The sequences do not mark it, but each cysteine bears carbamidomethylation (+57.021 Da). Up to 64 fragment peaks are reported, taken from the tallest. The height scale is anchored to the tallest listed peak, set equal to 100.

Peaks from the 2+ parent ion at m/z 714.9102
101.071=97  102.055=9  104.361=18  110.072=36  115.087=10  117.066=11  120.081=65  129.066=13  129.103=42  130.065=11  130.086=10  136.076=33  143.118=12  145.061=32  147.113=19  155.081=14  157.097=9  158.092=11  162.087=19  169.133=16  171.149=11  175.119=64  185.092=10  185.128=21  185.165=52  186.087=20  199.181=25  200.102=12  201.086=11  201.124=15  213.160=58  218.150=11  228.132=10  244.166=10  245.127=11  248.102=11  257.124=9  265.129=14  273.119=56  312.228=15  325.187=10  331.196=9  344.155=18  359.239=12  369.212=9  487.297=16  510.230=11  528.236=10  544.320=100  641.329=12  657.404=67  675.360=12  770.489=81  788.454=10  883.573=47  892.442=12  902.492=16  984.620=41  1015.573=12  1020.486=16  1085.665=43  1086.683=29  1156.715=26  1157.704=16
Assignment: SGQATTLLLGGAALR - 99%
PTMs: none
Formula: C61H109N19O20
Error: -2.6 ppm
Share of listed intensity explained: 52%
Cleavages seen: 11 of 14
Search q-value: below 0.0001
Protein: Thiamine pyrophosphate enzyme, N-terminal TPP binding domain protein (L490_1195, A0ABR4R858)
Residues: 199-213
Species: Bordetella bronchiseptica
Stretches of unproven order: S1-G2, G11-A12, A13-L14
Matched peaks:
y1 +R 175.119
y3 +AL 359.239
y5 +GA 487.297
y6 +G 544.320
y7 +L 657.404
y8 +L 770.489
y9 +L 883.573
y10 +T 984.620
y11 +T 1085.665
b2 +SG 145.061
b3 +Q 273.119
b4 +A 344.155
y1-NH3 158.092
b6-H2O 528.236
b7-H2O 641.329
a2 117.066
a3 245.127
internal GA 129.066
internal AL 185.128
internal GQ 186.087
internal QA 200.102
internal LGG 228.132
internal GQA 257.124
immonium Q 101.071

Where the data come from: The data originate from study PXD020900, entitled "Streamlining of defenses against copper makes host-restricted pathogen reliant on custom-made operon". Biological source: Bordetella bronchiseptica. Recorded for this sample: material: cells; medium: Stainer-Scholte medium. The proteins had been digested by trypsin. Data were collected on Q Exactive.